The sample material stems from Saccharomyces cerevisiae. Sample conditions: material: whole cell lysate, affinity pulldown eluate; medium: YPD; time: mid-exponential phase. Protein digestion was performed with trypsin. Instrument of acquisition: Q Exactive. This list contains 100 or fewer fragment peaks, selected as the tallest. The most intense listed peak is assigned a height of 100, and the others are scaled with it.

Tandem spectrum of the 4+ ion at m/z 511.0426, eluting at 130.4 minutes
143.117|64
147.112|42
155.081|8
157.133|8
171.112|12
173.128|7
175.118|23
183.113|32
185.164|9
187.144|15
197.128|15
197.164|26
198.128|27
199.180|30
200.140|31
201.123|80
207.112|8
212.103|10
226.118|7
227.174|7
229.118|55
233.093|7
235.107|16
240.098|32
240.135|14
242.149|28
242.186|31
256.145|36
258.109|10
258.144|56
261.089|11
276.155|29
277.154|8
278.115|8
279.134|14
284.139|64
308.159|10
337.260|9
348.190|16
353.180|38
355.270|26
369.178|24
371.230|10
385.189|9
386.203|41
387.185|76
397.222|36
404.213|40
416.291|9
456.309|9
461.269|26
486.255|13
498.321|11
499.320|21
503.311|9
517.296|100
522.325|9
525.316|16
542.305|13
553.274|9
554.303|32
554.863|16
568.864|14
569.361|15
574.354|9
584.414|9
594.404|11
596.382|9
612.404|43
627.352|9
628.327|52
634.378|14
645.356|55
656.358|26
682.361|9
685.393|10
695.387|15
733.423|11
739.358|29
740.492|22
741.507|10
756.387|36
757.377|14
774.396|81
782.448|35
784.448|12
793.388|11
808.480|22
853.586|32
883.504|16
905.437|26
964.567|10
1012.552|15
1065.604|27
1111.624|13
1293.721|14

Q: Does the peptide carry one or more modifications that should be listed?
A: No, nothing to report.

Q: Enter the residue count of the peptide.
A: Residues: 17.

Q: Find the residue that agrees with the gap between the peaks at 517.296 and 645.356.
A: The peaks are 128.060 apart, matching glutamine (Q) with residue mass 128.059.

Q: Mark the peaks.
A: y1 at 147.112, y2 at 276.155, y3 at 404.213, y4 at 517.296, y5 at 645.356, y6 at 774.396, y7 at 905.437, b2 at 242.186, b3 at 355.270, b5 at 499.320, b6 at 612.404, b7 at 740.492, b10^2 at 568.864, b11^2 at 634.378, b15^2 at 883.504, y2-H2O at 258.144, y3-H2O at 386.203, y3-NH3 at 387.185, y5-NH3 at 628.327, y6-H2O at 756.387, y6-NH3 at 757.377, b3-H2O at 337.260, b9-H2O^2 at 503.311, a6 at 584.414, internal LIGS at 371.230, internal PWL at 397.222, internal IKPW at 525.316, b10^2 iso1 at 569.361

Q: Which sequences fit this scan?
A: KLIGSIKPWLMEQLQEK
Reliability: confident

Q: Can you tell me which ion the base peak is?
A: The peak at m/z 517.296 is assigned to y4, which represents the last 4 residues (LQEK), charge 1+.

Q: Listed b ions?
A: b2, b3, b5, b6, b7, b10, b11 and b15.